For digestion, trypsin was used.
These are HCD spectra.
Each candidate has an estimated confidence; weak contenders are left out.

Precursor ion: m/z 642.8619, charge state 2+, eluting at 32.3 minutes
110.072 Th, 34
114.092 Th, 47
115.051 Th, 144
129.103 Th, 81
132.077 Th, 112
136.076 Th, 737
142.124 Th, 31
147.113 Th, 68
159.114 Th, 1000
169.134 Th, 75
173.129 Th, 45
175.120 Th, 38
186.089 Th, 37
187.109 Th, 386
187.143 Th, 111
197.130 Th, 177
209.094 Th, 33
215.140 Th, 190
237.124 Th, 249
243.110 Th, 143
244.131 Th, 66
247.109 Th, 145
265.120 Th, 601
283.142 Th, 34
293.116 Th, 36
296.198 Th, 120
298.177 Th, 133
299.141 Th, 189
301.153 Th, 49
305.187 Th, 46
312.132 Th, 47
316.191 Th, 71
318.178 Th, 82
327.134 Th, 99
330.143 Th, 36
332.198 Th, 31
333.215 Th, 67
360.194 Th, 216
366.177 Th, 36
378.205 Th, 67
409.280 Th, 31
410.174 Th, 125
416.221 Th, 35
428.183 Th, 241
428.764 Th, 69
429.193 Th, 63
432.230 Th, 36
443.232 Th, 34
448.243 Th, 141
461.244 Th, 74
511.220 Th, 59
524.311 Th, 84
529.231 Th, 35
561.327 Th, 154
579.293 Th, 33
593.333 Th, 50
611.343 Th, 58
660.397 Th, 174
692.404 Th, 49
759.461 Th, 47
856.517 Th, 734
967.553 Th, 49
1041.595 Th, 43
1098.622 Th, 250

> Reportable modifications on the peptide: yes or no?
Nope.

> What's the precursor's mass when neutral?
(m/z − 1.00728) × 2 = 1283.709 Da.

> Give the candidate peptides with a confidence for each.
- SVGGQPVVIDSVK - 99%

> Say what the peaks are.
129.10	y1-H2O
147.11	y1
159.11	a2
187.11	b2
243.11	GGQ internal
244.13	b3
283.14	b4-H2O
296.20	PVV internal
301.15	b4
316.19	y3-NH3
333.22	y3
428.76	y8(2+)
448.24	y4
524.31	PVVID internal
561.33	y5
611.34	PVVIDS internal
660.40	y6
759.46	y7
856.52	y8
967.55	y9-NH3
1041.60	y10
1098.62	y11

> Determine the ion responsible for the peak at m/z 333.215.
m/z 333.215 represents y3, namely the last 3 residues (SVK), charge 1+.